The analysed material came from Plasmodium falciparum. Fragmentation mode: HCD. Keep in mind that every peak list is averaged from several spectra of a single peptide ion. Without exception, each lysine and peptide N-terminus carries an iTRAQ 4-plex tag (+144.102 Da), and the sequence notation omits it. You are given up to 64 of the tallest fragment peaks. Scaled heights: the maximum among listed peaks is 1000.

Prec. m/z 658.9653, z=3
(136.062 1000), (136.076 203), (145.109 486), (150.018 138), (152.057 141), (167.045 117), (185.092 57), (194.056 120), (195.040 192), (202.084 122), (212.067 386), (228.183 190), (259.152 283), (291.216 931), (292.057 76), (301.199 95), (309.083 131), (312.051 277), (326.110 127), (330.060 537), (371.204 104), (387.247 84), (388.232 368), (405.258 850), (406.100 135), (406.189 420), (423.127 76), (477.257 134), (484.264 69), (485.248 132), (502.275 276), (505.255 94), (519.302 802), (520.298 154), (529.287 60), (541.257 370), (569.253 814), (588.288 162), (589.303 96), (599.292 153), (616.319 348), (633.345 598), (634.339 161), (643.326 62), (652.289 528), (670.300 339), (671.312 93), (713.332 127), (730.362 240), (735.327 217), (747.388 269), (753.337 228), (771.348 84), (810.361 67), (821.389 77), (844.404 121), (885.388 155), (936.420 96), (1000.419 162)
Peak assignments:
- y1, 291.216
- y2, 405.258
- b3, 569.253
- y3, 519.302
- y4, 633.345
- b4-H2O, 652.289
- intact tag, 145.109
- b2, 406.189
- a3, 541.257
- y2-NH3, 388.232
- y4-NH3, 616.319
- b4, 670.300
- b1, 259.152
- y3-NH3, 502.275
- y5, 747.388
- y5-NH3, 730.362
- b5-H2O, 753.337
- Imm-Y, 136.076
- b7, 1000.419
- y4 isotope, 634.339
- b6, 885.388
- y3 isotope, 520.298
- y6-NH3, 844.404
- b7-CH4SO, 936.420
- b3-CH4SO, 505.255
- b4 isotope, 671.312
- b5, 771.348
- y2-H2O, 387.247
- b6-CH4SO, 821.389
Call: NM(ox)YTTNDNNNNNNK
Match probability: 99%
PTMs: oxidation on M2 | Cleavages seen: 12 of 13 | Stretches of unproven order: none